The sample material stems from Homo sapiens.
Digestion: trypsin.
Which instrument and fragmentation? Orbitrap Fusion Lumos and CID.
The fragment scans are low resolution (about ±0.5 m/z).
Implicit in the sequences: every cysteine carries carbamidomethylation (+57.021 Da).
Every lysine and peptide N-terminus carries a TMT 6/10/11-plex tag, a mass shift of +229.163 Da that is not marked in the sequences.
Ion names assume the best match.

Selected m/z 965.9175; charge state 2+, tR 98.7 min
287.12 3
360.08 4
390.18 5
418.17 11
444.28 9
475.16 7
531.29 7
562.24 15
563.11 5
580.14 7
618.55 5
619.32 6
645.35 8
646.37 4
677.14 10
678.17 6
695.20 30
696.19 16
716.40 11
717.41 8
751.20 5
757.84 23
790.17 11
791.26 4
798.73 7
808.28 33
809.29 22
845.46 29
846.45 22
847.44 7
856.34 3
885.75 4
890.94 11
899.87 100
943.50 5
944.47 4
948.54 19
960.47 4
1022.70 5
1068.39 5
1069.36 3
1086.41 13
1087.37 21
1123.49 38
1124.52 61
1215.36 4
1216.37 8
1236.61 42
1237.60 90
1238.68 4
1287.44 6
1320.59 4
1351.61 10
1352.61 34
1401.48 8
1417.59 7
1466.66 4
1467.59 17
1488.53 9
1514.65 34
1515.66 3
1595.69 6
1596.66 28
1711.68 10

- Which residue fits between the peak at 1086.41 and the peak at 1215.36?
  A difference of 128.95 is observed; it matches glutamate (E), residue mass 129.04.

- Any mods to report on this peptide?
  None.

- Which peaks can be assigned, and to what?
  444.28 = b2; 531.29 = b3; 562.24 = y5-18; 580.14 = y5; 645.35 = b4; 646.37 = b4 iso1; 677.14 = y6-18; 695.20 = y6; 696.19 = y6 iso1; 716.40 = b5; 790.17 = y7-18; 791.26 = y7-18 iso1; 808.28 = y7; 809.29 = y7 iso1; 845.46 = b6; 943.50 = b7-17; 960.47 = b7; 1068.39 = y9-18; 1069.36 = y9-18 iso1; 1086.41 = y9; 1123.49 = b8; 1215.36 = y10; 1236.61 = b9; 1351.61 = b10; 1466.66 = b11; 1595.69 = b12

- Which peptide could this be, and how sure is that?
  TLSNAEDYLDDEDSD 99%

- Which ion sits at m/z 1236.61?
  The ion b9 accounts for m/z 1236.61: the first 9 residues (TLSNAEDYL), charge 1+.